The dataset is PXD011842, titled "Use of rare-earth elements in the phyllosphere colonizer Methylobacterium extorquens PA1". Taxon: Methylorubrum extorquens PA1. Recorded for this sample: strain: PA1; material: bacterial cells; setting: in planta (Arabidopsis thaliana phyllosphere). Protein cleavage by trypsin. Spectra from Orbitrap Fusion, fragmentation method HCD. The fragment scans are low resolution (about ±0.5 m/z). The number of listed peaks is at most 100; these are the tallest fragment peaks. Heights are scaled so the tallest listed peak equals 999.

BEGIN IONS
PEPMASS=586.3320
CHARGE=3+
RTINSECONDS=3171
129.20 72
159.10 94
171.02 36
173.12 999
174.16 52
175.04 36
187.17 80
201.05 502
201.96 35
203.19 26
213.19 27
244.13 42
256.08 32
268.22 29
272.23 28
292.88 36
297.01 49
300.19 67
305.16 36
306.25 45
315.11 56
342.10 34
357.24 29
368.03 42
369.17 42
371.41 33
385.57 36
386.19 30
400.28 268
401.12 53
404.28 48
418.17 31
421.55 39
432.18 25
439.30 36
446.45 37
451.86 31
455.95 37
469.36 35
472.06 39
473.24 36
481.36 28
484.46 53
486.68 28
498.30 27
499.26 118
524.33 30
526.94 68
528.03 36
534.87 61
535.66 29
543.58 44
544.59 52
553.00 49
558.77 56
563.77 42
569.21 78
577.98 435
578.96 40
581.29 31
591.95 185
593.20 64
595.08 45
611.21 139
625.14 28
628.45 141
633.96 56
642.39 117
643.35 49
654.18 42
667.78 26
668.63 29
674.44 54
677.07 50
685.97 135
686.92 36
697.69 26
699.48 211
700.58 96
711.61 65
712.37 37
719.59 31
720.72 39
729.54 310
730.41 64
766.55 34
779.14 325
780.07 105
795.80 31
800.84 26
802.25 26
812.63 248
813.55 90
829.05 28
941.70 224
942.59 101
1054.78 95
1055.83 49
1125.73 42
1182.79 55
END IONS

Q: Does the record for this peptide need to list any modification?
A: Negative.

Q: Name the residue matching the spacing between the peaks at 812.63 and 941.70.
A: That is a gap of 129.07, so it matches glutamate (E) (residue mass 129.04).

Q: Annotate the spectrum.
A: 400.28: y3 +PKR, 499.26: y4 +V, 628.45: y5 +E, 699.48: y6 +A, 812.63: y7 +L, 941.70: y8 +E, 1054.78: y9 +L, 1125.73: y10 +A, 1182.79: y11 +G, 591.95: y11^2, 642.39: y12^2 +T, 685.97: y13^2 +S, 729.54: y14^2 +S, 779.14: y15^2 +V, 201.05: b2 +TV, 300.19: b3 +V, 173.12: a2, 272.23: a3, 401.12: y3 iso1, 700.58: y6 iso1, 813.55: y7 iso1, 942.59: y8 iso1, 1055.83: y9 iso1

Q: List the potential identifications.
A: TVVSSTGALELAEVPKR - 0.99

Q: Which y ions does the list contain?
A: y3, y4, y5, y6, y7, y8, y9, y10, y11, y12, y13, y14 and y15.

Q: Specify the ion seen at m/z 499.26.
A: The ion y4 gives the peak at m/z 499.26; it corresponds to the last 4 residues (VPKR), charge 1+.